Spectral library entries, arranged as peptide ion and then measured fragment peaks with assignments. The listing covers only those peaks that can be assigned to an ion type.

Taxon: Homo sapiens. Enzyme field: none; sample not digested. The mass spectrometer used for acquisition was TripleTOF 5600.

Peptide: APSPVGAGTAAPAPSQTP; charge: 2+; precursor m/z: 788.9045
116.070=310 <y1>
217.117=433 <y2>
230.111=178 <int. QT>
256.131=169 <b3>
266.150=178 <int. PAP>
341.183=141 <int. SPVG>
353.182=191 <b4>
414.200=999 <y4-H2O>
452.246=150 <b5>
481.240=249 <int. PAPSQ>
511.250=309 <y5-H2O>
529.263=476 <y5>
580.308=298 <b7>
582.294=276 <y6-H2O>
679.340=291 <y7-H2O>
697.344=176 <y7>
720.373=204 <b9-H2O>
738.384=161 <b9>
791.407=244 <b10-H2O>
809.411=363 <b10>
862.449=382 <b11-H2O>
880.446=918 <b11>
977.521=181 <b12>
1030.536=291 <b13-H2O>
1048.534=824 <b13>
1443.714=207 <b17-H2O>
1461.733=392 <b17>
Estimated confidence: 99%

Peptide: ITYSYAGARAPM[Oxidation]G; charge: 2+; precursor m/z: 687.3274
136.074=717 <imm. Y>
187.144=223 <a2>
215.144=142 <b2>
256.132=160 <y3-CH4SO>
320.128=453 <y3>
356.208=189 <int. AGAR>
360.195=163 <b3-H2O>
447.220=161 <b4-H2O>
547.268=147 <y5>
611.328=622 <y7-CH4SO>
618.293=142 <y6>
675.330=721 <y7>
681.311=169 <b6-H2O>
746.365=999 <y8>
845.435=480 <y9-CH4SO>
909.435=630 <y9>
983.496=216 <b9>
996.469=616 <y10>
1054.543=334 <b10>
1095.533=178 <y11-CH4SO>
1159.529=408 <y11>
Estimated confidence: 99%

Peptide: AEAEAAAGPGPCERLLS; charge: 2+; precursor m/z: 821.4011
173.093=57 <a2>
201.086=293 <b2>
201.125=75 <y2-H2O>
272.124=286 <b3>
343.163=118 <int. AEAA>
383.155=94 <b4-H2O>
401.163=80 <b4>
454.191=63 <b5-H2O>
472.209=155 <b5>
525.235=61 <b6-H2O>
543.240=190 <b6>
614.273=90 <b7>
653.291=48 <b8-H2O>
671.304=121 <b8>
1170.593=182 <y12>
1241.627=116 <y13>
1423.657=49 <b15>
1441.693=999 <y15>
Estimated confidence: 99%